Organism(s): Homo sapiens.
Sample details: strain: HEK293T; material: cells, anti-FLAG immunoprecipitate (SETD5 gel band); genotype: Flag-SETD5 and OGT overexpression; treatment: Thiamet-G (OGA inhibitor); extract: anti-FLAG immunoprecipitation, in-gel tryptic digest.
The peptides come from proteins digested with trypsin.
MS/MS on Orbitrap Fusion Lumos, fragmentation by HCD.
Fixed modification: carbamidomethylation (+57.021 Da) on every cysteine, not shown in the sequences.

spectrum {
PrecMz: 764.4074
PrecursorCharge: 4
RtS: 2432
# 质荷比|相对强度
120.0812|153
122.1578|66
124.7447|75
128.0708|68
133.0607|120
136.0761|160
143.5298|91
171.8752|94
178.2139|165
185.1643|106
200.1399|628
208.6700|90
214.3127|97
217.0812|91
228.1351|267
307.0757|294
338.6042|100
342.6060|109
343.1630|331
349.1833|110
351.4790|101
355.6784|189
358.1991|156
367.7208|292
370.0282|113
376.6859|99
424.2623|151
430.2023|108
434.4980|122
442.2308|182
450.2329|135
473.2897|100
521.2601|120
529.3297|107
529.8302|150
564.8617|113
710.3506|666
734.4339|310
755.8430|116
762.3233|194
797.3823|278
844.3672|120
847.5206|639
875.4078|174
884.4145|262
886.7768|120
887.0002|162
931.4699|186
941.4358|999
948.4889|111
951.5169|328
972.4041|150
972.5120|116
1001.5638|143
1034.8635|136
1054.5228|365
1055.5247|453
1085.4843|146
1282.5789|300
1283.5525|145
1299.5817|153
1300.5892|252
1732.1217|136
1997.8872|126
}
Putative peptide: RLHDLVLPLVM[Oxidation]GVQQGEVLGSSPYTSSR (confidence 0.90)
Modifications: oxidation on M11 | Chemical formula: C133H220N38O42S | Calculated monoisotopic mass: 3053.5968 Da | Bond coverage: 12 of 27 | Protein: Proline-, glutamic acid- and leucine-rich protein 1 (PELP1, Q8IZL8) | Residues: 547-574 | Observed mass: 3053.600 Da | Order taken from the database: R1-V6, P8-L9, V10-G16, P23-Y24, S26-R28
Assignments: 349.1833 = y3+, 450.2329 = y4+, 710.3506 = y6+, 355.6784 = y6++, 797.3823 = y7+, 884.4145 = y8+, 941.4358 = y9+, 1054.5228 = y10+, 734.4339 = b6+, 367.7208 = b6++, 847.5206 = b7+, 424.2623 = b7++, 529.3297 = b9++, 887.0002 = b16++, 951.5169 = b17++, 200.1399 = internal-VQ-CO, 228.1351 = internal-VQ, 136.0761 = Y immonium, 1055.5247 = y10+ isotope